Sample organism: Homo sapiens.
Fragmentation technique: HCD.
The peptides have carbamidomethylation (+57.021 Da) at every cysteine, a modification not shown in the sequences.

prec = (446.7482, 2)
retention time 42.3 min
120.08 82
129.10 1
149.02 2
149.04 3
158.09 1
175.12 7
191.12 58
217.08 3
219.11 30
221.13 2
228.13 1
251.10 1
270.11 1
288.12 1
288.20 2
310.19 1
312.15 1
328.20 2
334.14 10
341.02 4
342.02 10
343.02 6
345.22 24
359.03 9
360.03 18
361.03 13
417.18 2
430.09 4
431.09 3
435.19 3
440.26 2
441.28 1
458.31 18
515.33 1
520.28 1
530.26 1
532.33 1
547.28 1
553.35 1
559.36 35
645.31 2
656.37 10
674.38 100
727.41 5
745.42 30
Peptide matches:
* FADTLGLR, probability 0.99
PTMs: none
Calculated mass: 891.4814 Da
Error: +0.5 ppm
Share of listed intensity explained: 83%
Bond coverage: 7 of 7
Protein: FAD-dependent oxidoreductase domain-containing protein 2 (FOXRED2, Q8IWF2)
Neutral mass: 891.482 Da
Interpreted peaks: 120.08: immonium F, 158.09: y1-NH3+, 175.12: y1+, 191.12: a2+, 217.08: int. DT, 219.11: b2+, 270.11: int. ADT-H2O, 288.12: int. ADT, 288.20: y2+, 328.20: y3-NH3+, 334.14: b3+, 345.22: y3+, 417.18: b4-H2O+, 435.19: b4+, 441.28: y4-NH3+, 458.31: y4+, 530.26: b5-H2O+, 559.36: y5+, 656.37: y6-H2O+, 674.38: y6+, 727.41: y7-H2O+, 745.42: y7+